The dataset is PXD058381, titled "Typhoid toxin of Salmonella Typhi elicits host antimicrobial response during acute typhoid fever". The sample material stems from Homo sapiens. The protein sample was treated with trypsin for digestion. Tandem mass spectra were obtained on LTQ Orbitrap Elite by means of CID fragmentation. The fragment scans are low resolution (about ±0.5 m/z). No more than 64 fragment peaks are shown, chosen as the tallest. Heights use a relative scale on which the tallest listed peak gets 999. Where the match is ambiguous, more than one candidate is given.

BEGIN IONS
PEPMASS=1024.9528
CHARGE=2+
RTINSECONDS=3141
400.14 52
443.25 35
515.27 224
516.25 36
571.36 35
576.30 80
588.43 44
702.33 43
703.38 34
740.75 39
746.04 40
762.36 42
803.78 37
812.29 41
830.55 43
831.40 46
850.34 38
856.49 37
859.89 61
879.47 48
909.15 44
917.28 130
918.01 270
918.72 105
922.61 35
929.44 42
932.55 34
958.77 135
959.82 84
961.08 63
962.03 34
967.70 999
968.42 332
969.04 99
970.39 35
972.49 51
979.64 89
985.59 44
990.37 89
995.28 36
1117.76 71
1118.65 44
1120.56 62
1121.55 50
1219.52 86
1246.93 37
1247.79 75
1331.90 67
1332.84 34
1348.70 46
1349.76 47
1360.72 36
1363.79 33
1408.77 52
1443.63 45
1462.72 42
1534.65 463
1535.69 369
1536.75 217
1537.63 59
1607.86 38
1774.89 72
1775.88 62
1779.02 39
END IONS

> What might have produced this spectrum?
DRQDGEEVLQC[Carbamidomethyl]MPVC[Carbamidomethyl]GR - 99%

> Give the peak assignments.
* 967.70 = y16++
* 1534.65 = y13+
* 1535.69 = y13+ 13C
* 515.27 = b4+
* 958.77 = y16-H2O++
* 990.37 = y8-NH3+
* 1219.52 = y10+
* 1120.56 = y9+
* 400.14 = b3+
* 1121.55 = y9+ 13C
* 879.47 = y7+
* 1349.76 = y11+ 13C
* 1348.70 = y11+
* 1443.63 = b12-H2O+
* 588.43 = y5+
* 702.33 = y6-NH3+
* 929.44 = b8+
* 812.29 = b7-H2O+
* 516.25 = b4+ 13C
* 571.36 = y5-NH3+

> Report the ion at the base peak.
m/z 967.70 is identified as y16++, representing the last 16 residues (RQDGEEVLQCMPVCGR), charge 2+.

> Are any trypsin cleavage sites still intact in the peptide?
It contains 1, located after R2.

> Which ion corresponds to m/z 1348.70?
m/z 1348.70 is labelled y11+, which refers to the last 11 residues (EVLQCMPVCGR), charge 1+.

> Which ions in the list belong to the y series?
y5, y7, y9, y10, y11, y13 and y16.